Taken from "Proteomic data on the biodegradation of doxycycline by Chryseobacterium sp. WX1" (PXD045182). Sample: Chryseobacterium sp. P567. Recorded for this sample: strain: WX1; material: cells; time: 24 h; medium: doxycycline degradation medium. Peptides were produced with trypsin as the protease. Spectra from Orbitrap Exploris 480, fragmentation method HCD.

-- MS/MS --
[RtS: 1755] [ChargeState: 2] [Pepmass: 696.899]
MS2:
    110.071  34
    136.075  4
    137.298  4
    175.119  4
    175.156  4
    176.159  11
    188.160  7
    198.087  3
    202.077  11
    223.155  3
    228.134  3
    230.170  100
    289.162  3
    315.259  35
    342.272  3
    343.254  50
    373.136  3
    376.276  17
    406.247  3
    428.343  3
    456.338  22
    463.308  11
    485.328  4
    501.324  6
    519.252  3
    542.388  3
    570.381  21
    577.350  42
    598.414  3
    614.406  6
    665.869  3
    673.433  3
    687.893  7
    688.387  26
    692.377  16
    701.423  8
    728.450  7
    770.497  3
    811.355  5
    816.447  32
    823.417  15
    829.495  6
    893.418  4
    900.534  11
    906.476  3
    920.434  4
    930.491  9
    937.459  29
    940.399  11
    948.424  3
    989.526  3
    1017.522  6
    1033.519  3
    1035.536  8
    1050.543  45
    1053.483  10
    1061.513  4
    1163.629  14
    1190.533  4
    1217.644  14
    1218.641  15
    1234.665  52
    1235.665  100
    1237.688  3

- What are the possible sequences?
  [+229.1629]-ILNMDNSK[+229.1629]
Confidence: near certain

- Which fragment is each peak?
  int(LN) (228.134), tag ion (230.170), a1 (315.259), b1 (343.254), y1 (376.276), a2 (428.343), b2 (456.338), y2 (463.308), a3 (542.388), b3 (570.381), y3 (577.350), prec-H2O^2+ (687.893), prec-NH3^2+ (688.387), y4 (692.377), b4 (701.423), b5 (816.447), y5 (823.417), y6-NH3 (920.434), b6 (930.491), y6 (937.459), a7 (989.526), b7 (1017.522), y7-NH3 (1033.519), y7 (1050.543)
Looks chimeric with: [+229.1629]-GITINTAHIEYETENR (3+), giving y1 (175.119), y2 (289.162), b3 (501.324), y4 (519.252), b4 (614.406), b5 (728.450), y6 (811.355), b6 (829.495), b7 (900.534), y7 (940.399), y8 (1053.483)